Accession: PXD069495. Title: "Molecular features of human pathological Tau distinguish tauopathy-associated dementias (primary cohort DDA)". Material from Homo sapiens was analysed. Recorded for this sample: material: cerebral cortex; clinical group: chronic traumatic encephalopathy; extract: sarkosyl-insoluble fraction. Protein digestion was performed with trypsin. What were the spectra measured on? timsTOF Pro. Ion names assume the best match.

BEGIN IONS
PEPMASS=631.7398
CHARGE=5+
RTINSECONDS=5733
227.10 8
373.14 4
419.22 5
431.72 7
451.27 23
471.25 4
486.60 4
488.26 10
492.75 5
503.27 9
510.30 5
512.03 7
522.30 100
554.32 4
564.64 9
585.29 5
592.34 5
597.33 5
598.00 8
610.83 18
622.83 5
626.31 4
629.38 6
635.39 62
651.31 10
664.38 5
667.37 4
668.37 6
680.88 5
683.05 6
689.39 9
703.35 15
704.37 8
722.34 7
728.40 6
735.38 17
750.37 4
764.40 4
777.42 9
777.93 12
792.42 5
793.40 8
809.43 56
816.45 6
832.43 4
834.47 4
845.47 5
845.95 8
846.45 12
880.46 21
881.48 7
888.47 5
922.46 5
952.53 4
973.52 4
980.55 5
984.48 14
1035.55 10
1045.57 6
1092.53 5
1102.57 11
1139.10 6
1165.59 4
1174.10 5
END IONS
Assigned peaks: 373.14 (int(GEDA)); 431.72 (b_8-H2O²⁺); 451.27 (y_3); 471.25 (int(PHVH)); 488.26 (b_9-H2O²⁺); 522.30 (y_4); 597.33 (b_16³⁺); 610.83 (b_11²⁺); 635.39 (y_5); 735.38 (b_20³⁺); 777.42 (b_14²⁺); 792.42 (y_6-NH3); 809.43 (y_6); 845.95 (b_15²⁺); 846.45 (b_15²⁺+i); 880.46 (b_8); 980.55 (b_18²⁺); 1102.57 (b_20²⁺)
Top hit: N(deam)SKPIHTTILNPHVHVIGEDAAC(pam)IAYIR
How sure: 60%
Not ruled out: NSKPIHTTILN(deam)PHVHVIGEDAAC(pam)IAYIR 25%
Too few site-determining ions to place the modification firmly.